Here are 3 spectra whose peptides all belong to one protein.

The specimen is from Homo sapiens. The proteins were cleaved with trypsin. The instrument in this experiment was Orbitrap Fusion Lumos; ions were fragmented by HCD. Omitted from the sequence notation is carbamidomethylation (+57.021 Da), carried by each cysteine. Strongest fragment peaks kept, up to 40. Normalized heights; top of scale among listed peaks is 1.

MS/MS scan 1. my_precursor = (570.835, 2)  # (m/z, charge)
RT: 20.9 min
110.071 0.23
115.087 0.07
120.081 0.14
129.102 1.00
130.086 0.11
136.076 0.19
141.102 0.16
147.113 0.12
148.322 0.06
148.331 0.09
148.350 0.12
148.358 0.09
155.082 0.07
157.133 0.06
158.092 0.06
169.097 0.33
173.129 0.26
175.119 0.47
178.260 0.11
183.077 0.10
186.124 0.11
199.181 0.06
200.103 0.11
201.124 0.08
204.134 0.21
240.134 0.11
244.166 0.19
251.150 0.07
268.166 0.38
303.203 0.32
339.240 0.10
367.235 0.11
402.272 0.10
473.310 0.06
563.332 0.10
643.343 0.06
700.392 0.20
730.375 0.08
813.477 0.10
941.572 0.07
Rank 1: AQKLHFLQR, 0.99
Marked peaks:
175.12	y1
563.33	y4
700.39	y5
813.48	y6
941.57	y7
200.10	b2
158.09	y1-17
183.08	b2-17
110.07	Imm-H
120.08	Imm-F

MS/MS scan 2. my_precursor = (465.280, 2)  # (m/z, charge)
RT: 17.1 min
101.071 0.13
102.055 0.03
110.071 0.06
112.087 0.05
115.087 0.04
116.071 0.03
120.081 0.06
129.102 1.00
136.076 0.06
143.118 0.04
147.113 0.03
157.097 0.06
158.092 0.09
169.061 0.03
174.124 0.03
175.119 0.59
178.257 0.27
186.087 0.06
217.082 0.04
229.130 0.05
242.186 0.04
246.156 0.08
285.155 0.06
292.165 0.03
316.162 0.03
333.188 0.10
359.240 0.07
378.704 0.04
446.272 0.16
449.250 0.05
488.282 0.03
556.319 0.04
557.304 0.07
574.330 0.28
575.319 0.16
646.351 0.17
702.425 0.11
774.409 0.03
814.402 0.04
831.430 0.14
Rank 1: GGLKQLSAR, 0.99
Marked peaks:
175.12	y1
246.16	y2
333.19	y3
446.27	y4
574.33	y5
702.43	y6
158.09	y1-17
229.13	y2-17
316.16	y3-17
556.32	y5-18
557.30	y5-17
101.07	Imm-Q
112.09	Imm-R-17

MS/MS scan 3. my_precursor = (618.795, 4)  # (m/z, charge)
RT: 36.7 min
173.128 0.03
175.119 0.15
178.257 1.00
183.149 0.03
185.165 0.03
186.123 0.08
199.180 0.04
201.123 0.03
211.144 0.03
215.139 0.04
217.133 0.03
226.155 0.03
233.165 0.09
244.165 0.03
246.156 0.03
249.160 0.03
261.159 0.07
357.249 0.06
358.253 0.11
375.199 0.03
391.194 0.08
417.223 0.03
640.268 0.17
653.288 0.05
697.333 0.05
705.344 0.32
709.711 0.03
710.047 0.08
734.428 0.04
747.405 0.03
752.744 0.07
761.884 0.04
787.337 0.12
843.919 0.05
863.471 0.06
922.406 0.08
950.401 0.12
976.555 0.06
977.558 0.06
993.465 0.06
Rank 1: [-17.0265]-QRDQEFYIPYRPKDFDSER, 0.99
Marked peaks:
175.12	y1
391.19	y3
653.29	y5
993.47	y8
705.34	y11^2+
761.88	y12^2+
697.33	y16^3+
640.27	b5
787.34	b6
950.40	b7
843.92	b13-18^2+
922.41	a7
417.22	PYR internal

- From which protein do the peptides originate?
  ATP-dependent RNA helicase DDX54 (DDX54, Q8TDD1).

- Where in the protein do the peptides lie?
  QRDQEFYIPYRPKDFDSER (675-693), AQKLHFLQR (836-844), GGLKQLSAR (845-853).

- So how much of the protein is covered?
  They account for 37 of the protein's 881 residues (4%).